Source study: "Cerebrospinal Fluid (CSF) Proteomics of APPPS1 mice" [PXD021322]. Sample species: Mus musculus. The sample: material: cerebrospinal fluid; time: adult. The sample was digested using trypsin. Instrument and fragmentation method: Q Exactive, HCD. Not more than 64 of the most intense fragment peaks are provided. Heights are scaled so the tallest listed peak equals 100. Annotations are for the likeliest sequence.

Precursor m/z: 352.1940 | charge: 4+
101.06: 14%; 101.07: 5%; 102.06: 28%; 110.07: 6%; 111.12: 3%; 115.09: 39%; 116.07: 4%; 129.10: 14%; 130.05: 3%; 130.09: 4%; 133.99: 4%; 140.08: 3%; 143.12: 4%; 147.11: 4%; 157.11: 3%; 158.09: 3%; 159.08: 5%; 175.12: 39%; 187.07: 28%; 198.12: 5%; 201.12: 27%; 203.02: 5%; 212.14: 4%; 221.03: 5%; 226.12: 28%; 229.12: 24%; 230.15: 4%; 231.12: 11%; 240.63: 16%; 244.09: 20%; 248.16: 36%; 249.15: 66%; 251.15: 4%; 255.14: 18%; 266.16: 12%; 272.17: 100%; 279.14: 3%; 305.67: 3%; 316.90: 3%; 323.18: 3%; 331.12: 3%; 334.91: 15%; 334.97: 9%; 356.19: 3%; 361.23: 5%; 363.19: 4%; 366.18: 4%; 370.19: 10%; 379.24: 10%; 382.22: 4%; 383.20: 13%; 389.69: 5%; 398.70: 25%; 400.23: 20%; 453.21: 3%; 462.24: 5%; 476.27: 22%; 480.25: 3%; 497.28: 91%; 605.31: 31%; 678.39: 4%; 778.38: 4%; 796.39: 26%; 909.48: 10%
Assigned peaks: 101.07: Q immonium | 102.06: E immonium | 110.07: H immonium | 157.11: y1-18 | 158.09: y1-17 | 159.08: int. GE-28 | 175.12: y1 | 187.07: int. GE | 198.12: int. PQ-28 | 201.12: int. LS | 226.12: int. PQ | 240.63: y4-17(2+) | 244.09: int. GEG | 249.15: y4(2+) | 251.15: int. HL | 255.14: y2-17 | 266.16: b2 | 272.17: y2 | 305.67: b6(2+) | 331.12: int. SGEG | 361.23: b3-18 | 370.19: b7(2+) | 379.24: b3 | 382.22: y3-18 | 383.20: y3-17 | 389.69: b8-18(2+) | 398.70: b8(2+) | 400.23: y3 | 480.25: y4-17 | 497.28: y4 | 778.38: b8-18 | 796.39: b8 | 909.48: b9
Proposed sequence: KHLSSGEGLPQPR
Chance of being right: 99%
Modifications: none
Bonds covered: 9 of 12
Protein: Neural proliferation differentiation and control protein 1 (Npdc1, Q64322)
Protein's organism: Mus musculus
Observed mass: 1404.747 Da
Order not fixed by the main ion series: K1-H2, S4-G6